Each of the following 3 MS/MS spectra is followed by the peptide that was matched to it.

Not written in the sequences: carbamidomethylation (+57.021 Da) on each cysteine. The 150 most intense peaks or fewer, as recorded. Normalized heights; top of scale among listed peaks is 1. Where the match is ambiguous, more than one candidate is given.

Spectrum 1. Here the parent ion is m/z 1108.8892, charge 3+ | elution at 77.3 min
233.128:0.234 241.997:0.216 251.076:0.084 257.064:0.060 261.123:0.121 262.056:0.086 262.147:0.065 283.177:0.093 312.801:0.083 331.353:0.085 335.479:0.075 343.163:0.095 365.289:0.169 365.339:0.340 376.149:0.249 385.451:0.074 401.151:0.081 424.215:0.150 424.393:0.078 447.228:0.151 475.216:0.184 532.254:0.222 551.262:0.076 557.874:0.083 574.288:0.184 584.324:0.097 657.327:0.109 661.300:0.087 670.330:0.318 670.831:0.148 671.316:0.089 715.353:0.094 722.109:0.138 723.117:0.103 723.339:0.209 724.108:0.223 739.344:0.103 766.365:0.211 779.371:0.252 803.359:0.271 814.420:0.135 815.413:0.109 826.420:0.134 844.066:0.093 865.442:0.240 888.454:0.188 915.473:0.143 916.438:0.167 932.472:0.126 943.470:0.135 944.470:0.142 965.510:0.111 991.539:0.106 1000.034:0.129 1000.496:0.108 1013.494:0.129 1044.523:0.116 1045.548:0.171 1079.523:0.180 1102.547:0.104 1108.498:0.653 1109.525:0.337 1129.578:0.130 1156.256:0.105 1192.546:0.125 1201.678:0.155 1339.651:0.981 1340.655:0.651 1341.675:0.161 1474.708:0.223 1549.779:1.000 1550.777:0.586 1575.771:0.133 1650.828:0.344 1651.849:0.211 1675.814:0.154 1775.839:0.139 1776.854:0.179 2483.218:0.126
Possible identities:
1) GPKPGFMVEGMTLETVTPIPYDVVNDLKGGY - 99%
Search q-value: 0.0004
Precursor neutral mass: 3323.646 Da
What each peak is:
- 1549.779: y14
- 1339.651: y12
- 1340.655: y12 M+1
- 1550.777: y14 M+1
- 1650.828: y15
- 670.330: y12^2
- 779.371: b15-18^2
- 376.149: internal-PYD
- 865.442: y8
- 233.128: internal-PY-28
- 1474.708: b14
- 766.365: y7
- 888.454: b17^2
- 475.216: internal-PYDV
- 574.288: internal-PYDVV
- 1079.523: y10
- 1776.854: b17 M+1
- 424.215: y4
- 670.831: y12^2 M+1
- 915.473: a9
- 944.470: b9 M+1
- 1775.839: b17
- 943.470: b9
- 814.420: b8
- 1575.771: b15
- 261.123: internal-PY
- 1000.496: b10
- 584.324: b6
- 343.163: internal-NDL
- 715.353: b7
- 283.177: b3
- 661.300: internal-PGFMVE

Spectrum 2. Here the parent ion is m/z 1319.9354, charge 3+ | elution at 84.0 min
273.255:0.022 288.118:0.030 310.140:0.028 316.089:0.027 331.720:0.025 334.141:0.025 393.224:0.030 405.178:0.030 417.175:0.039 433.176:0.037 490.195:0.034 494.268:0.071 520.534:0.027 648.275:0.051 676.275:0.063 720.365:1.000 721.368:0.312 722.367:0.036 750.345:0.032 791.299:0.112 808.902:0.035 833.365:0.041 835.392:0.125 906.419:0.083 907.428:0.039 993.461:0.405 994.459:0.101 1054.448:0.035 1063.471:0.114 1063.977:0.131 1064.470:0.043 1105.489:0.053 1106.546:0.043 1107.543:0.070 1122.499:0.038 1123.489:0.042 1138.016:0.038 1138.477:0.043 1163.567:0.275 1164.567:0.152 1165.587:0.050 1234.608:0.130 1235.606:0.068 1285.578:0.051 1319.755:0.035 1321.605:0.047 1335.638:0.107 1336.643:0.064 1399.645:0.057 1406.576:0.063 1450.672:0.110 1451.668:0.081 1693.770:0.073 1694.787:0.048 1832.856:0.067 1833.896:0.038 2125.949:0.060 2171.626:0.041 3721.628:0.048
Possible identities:
1) YLGPFSGESPSYLTGEFPGDYGWDTAGLSADPETFAR - 90%
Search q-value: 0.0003
Precursor neutral mass: 3956.784 Da
What each peak is:
- 720.365: y6
- 993.461: y9
- 721.368: y6 M+1
- 1163.567: y11
- 1164.567: y11 M+1
- 1063.977: y20^2 M+1
- 1234.608: y12
- 835.392: y7
- 1063.471: y20^2
- 1450.672: y14
- 1335.638: y13
- 994.459: y9 M+1
- 906.419: y8
- 1451.668: y14 M+1
- 1693.770: y16
- 494.268: y4
- 1235.606: y12 M+1
- 1832.856: b17
- 1336.643: y13 M+1
- 676.275: internal-PGDYGW
- 2125.949: y20
- 1285.578: b12
- 1694.787: y16 M+1
- 1106.546: y10
- 1064.470: y20^2 M+2
- 833.365: b8-18
- 417.175: internal-FPGD
- 907.428: y8 M+1
- 1122.499: b11
- 722.367: y6 M+2
- 1054.448: y20-18^2
- 490.195: internal-PGDYG
- 393.224: y3
- 288.118: internal-TGE
- 334.141: internal-GEF

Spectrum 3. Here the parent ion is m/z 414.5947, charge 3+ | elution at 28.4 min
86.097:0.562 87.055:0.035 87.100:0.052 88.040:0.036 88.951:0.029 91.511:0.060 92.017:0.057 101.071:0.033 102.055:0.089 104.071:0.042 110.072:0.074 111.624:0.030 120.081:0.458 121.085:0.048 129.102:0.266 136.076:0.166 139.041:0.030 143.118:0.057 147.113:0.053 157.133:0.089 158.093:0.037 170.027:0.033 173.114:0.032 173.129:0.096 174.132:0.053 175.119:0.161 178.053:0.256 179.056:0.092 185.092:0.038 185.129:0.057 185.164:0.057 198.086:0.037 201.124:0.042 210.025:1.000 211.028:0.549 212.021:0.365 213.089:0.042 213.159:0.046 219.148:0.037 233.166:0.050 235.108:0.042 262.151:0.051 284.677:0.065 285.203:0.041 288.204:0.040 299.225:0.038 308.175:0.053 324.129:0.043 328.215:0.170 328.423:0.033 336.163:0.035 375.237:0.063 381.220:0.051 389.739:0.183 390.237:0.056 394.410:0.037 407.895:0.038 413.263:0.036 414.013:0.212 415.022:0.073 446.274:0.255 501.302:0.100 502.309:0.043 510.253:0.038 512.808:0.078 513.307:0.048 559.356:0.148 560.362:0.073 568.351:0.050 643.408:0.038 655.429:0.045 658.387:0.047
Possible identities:
1) RKTPSILALSR - 90%
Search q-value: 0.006
Precursor neutral mass: 1240.762 Da
What each peak is:
- 86.097: imm(L/I)
- 446.274: y4
- 328.215: y6-17^2
- 175.119: y1
- 559.356: y5
- 560.362: y5 M+1
- 375.237: y3
- 87.100: imm(L/I) M+1
- 262.151: y2
- 285.203: b2
- 158.093: y1-17

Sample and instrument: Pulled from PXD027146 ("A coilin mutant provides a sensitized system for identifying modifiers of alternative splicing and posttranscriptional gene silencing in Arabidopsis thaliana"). The sample is from Arabidopsis thaliana. enzyme=trypsin. Instrument and fragmentation method: Q Exactive, HCD.